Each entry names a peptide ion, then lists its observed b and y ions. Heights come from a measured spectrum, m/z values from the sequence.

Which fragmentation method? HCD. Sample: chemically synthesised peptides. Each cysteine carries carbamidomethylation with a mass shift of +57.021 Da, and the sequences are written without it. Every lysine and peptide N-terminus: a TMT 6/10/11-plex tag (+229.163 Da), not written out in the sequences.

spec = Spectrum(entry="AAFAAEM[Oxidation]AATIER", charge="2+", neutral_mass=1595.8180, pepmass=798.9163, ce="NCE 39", peaks={
    175.119: (100, "y1"),
    301.207: (74, "b1"),
    304.162: (9, "y2"),
    372.244: (72, "b2"),
    417.246: (15, "y3"),
    518.293: (8, "y4"),
    519.313: (51, "b3"),
    589.330: (11, "y5"),
    590.350: (62, "b4"),
    660.367: (21, "y6"),
    661.387: (55, "b5"),
    790.430: (47, "b6"),
    1008.502: (3, "b8")
})

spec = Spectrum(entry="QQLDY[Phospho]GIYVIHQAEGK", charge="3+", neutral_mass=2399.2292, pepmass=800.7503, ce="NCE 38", peaks={
    358.229: (18, "b1"),
    376.276: (32, "y1"),
    433.297: (59, "y2"),
    449.751: (45, "y6 2+"),
    486.287: (18, "b2"),
    506.293: (8, "y7 2+"),
    555.827: (3, "y8 2+"),
    562.340: (42, "y3"),
    599.371: (15, "b3"),
    633.377: (100, "y4"),
    637.359: (8, "y9 2+"),
    714.398: (29, "b4"),
    761.435: (68, "y5"),
    820.408: (5, "b11 2+"),
    884.437: (6, "b12 2+"),
    898.494: (47, "y6"),
    919.956: (3, "b13 2+"),
    957.428: (10, "b5"),
    1011.578: (13, "y7"),
    1014.450: (47, "b6"),
    1110.647: (3, "y8"),
    1127.534: (51, "b7"),
    1273.710: (3, "y9"),
    1290.597: (26, "b8"),
    1389.665: (19, "b9"),
    1502.749: (13, "b10")
})

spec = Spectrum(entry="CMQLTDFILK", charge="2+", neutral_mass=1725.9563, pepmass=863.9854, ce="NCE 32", peaks={
    376.276: (100, "y1"),
    390.201: (33, "b1"),
    489.360: (53, "y2"),
    521.241: (20, "b2"),
    602.444: (14, "y3"),
    649.300: (50, "b3"),
    749.512: (72, "y4"),
    762.384: (28, "b4"),
    863.432: (13, "b5"),
    965.587: (31, "y6"),
    978.459: (69, "b6"),
    1078.671: (19, "y7"),
    1125.527: (29, "b7"),
    1206.729: (14, "y8"),
    1238.611: (32, "b8"),
    1337.770: (12, "y9"),
    1351.695: (21, "b9")
})

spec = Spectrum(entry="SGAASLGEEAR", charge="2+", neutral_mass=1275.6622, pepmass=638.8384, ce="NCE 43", peaks={
    175.119: (69, "y1"),
    246.156: (100, "y2"),
    317.202: (19, "b1"),
    374.224: (16, "b2"),
    375.199: (24, "y3"),
    445.261: (35, "b3"),
    504.241: (3, "y4"),
    516.298: (38, "b4"),
    561.263: (9, "y5"),
    603.330: (65, "b5"),
    674.347: (6, "y6"),
    716.414: (20, "b6"),
    761.379: (9, "y7"),
    773.435: (24, "b7"),
    832.416: (9, "y8"),
    902.478: (24, "b8"),
    903.453: (12, "y9"),
    960.474: (12, "y10"),
    1031.521: (12, "b9")
})

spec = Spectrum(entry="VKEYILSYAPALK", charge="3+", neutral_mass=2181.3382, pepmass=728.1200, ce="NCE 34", peaks={
    329.228: (34, "y4 2+"),
    343.752: (2, "b2 2+"),
    364.747: (5, "y5 2+"),
    376.276: (18, "y1"),
    408.273: (9, "b3 2+"),
    489.360: (17, "y2"),
    489.805: (24, "b4 2+"),
    546.347: (39, "b5 2+"),
    560.397: (13, "y3"),
    602.889: (47, "b6 2+"),
    646.405: (63, "b7 2+"),
    657.450: (100, "y4"),
    727.937: (41, "b8 2+"),
    763.455: (61, "b9 2+"),
    847.500: (2, "b11 2+"),
    891.550: (7, "y6"),
    978.602: (10, "b4"),
    1091.687: (6, "b5"),
    1204.771: (3, "b6"),
    1291.803: (2, "b7"),
    1525.903: (2, "b9")
})

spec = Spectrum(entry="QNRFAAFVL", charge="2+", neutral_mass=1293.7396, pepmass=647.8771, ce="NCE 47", peaks={
    132.102: (26, "y1"),
    231.170: (38, "y2"),
    358.229: (96, "b1"),
    388.224: (36, "b4 2+"),
    423.743: (100, "b5 2+"),
    459.261: (60, "b6 2+"),
    532.796: (13, "b7 2+"),
    628.373: (14, "b3"),
    775.441: (8, "b4"),
    823.482: (3, "y7"),
    846.478: (19, "b5"),
    917.515: (22, "b6"),
    937.525: (4, "y8"),
    1064.584: (4, "b7")
})

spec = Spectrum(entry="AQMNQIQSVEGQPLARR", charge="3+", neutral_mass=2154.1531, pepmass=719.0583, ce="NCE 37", peaks={
    166.114: (2, "y2 2+"),
    175.119: (74, "y1"),
    201.632: (3, "y3 2+"),
    301.207: (26, "b1"),
    306.701: (40, "y5 2+"),
    331.220: (3, "y2"),
    370.730: (4, "y6 2+"),
    399.241: (80, "y7 2+"),
    402.257: (4, "y3"),
    429.266: (67, "b2"),
    463.762: (11, "y8 2+"),
    513.296: (9, "y9 2+"),
    515.341: (3, "y4"),
    556.812: (20, "y10 2+"),
    560.306: (42, "b3"),
    612.394: (24, "y5"),
    620.841: (10, "y11 2+"),
    674.349: (52, "b4"),
    677.383: (8, "y12 2+"),
    740.453: (2, "y6"),
    741.413: (5, "y13 2+"),
    797.474: (17, "y7"),
    802.408: (100, "b5"),
    863.954: (6, "y15 2+"),
    915.492: (36, "b6"),
    926.517: (10, "y8"),
    927.984: (10, "y16 2+"),
    991.028: (17, "b16 2+"),
    1025.585: (4, "y9"),
    1043.551: (12, "b7"),
    1112.617: (13, "y10"),
    1130.583: (6, "b8"),
    1229.651: (3, "b9"),
    1240.676: (5, "y11"),
    1358.694: (5, "b10"),
    1415.715: (1, "b11")
})

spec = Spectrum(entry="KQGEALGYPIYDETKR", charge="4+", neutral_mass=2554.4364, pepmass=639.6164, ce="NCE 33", peaks={
    175.119: (17, "y1"),
    266.692: (2, "y2 2+"),
    294.218: (10, "b1 2+"),
    317.216: (15, "y3 2+"),
    358.247: (9, "b2 2+"),
    381.737: (100, "y4 2+"),
    386.758: (5, "b3 2+"),
    417.570: (2, "y8 3+"),
    439.251: (3, "y5 2+"),
    451.279: (30, "b4 2+"),
    486.798: (25, "b5 2+"),
    520.782: (3, "y6 2+"),
    543.340: (23, "b6 2+"),
    571.850: (62, "b7 2+"),
    577.324: (2, "y7 2+"),
    587.428: (3, "b1"),
    625.851: (41, "y8 2+"),
    653.382: (83, "b8 2+"),
    701.908: (4, "b9 2+"),
    707.382: (5, "y9 2+"),
    735.893: (17, "y10 2+"),
    758.450: (14, "b10 2+"),
    762.467: (2, "y4"),
    792.435: (7, "y11 2+"),
    794.449: (10, "b15 3+"),
    827.954: (9, "y12 2+"),
    877.494: (2, "y5"),
    892.475: (1, "y13 2+"),
    897.496: (15, "b12 2+"),
    920.986: (4, "y14 2+"),
    962.017: (2, "b13 2+"),
    972.588: (2, "b5"),
    985.015: (2, "y15 2+"),
    1040.557: (3, "y6"),
    1142.693: (1, "b7"),
    1250.694: (5, "y8"),
    1305.757: (4, "b8")
})

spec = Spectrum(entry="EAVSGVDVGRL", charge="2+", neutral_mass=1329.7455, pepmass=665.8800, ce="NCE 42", peaks={
    132.102: (2, "y1"),
    288.203: (3, "y2"),
    345.224: (8, "y3"),
    358.208: (2, "y7 2+"),
    359.213: (50, "b1"),
    430.250: (49, "b2"),
    444.293: (100, "y4"),
    529.318: (26, "b3"),
    559.320: (3, "y5"),
    600.333: (6, "b10 2+"),
    616.350: (13, "b4"),
    673.372: (24, "b5"),
    715.410: (3, "y7"),
    772.440: (8, "b6"),
    802.442: (7, "y8"),
    887.467: (40, "b7"),
    901.510: (4, "y9"),
    972.547: (8, "y10"),
    986.536: (3, "b8"),
    1043.557: (3, "b9")
})

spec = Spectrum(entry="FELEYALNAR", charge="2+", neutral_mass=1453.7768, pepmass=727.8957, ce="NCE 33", peaks={
    175.119: (63, "y1"),
    246.156: (21, "y2"),
    360.199: (12, "y3"),
    377.239: (52, "b1"),
    506.281: (77, "b2"),
    544.320: (14, "y5"),
    619.365: (30, "b3"),
    707.383: (71, "y6"),
    748.408: (100, "b4"),
    836.426: (28, "y7"),
    911.471: (52, "b5"),
    949.510: (43, "y8"),
    982.508: (78, "b6"),
    1078.553: (43, "y9"),
    1095.592: (24, "b7"),
    1209.635: (16, "b8"),
    1280.672: (21, "b9")
})

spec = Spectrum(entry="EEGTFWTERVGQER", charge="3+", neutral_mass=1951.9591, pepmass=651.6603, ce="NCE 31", peaks={
    175.119: (71, "y1"),
    372.709: (43, "y6 2+"),
    488.255: (14, "b2"),
    489.242: (29, "y4"),
    588.310: (29, "y5"),
    646.325: (71, "b4"),
    683.335: (29, "b9 2+"),
    733.363: (29, "y12 2+"),
    793.393: (86, "b5"),
    797.884: (29, "y13 2+"),
    825.410: (29, "b12 2+"),
    889.931: (100, "b13 2+"),
    979.472: (14, "b6")
})

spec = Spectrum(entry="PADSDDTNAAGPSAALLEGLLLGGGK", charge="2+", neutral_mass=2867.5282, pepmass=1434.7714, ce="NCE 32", peaks={
    376.276: (33, "y1"),
    398.260: (18, "b2"),
    433.297: (30, "y2"),
    490.319: (21, "y3"),
    513.287: (100, "b3"),
    547.340: (88, "y4"),
    660.424: (53, "y5"),
    715.346: (43, "b5"),
    773.508: (50, "y6"),
    830.373: (78, "b6"),
    886.592: (14, "y7"),
    931.421: (14, "b7"),
    943.614: (54, "y8"),
    1045.464: (34, "b8"),
    1072.656: (39, "y9"),
    1116.501: (43, "b9"),
    1185.740: (28, "y10"),
    1187.538: (68, "b10"),
    1244.559: (37, "b11"),
    1298.824: (17, "y11"),
    1369.862: (22, "y12"),
    1499.681: (12, "b14"),
    1624.984: (14, "y15")
})

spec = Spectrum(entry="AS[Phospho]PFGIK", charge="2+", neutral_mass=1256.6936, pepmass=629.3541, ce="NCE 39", peaks={
    301.207: (55, "b1"),
    376.276: (100, "y1"),
    468.206: (16, "b2"),
    489.360: (16, "y2"),
    546.381: (45, "y3"),
    693.450: (15, "y4"),
    769.348: (4, "b5"),
    790.502: (88, "y5")
})

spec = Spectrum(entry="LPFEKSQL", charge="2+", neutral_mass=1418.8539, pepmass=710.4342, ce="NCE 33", peaks={
    343.254: (100, "b1"),
    440.307: (2, "b2"),
    537.342: (7, "b5 2+"),
    539.311: (13, "y7 2+"),
    580.858: (6, "b6 2+"),
    587.375: (2, "b3"),
    644.887: (12, "b7 2+"),
    704.450: (10, "y4"),
    716.418: (5, "b4"),
    833.493: (4, "y5"),
    980.561: (2, "y6"),
    1077.614: (50, "y7")
})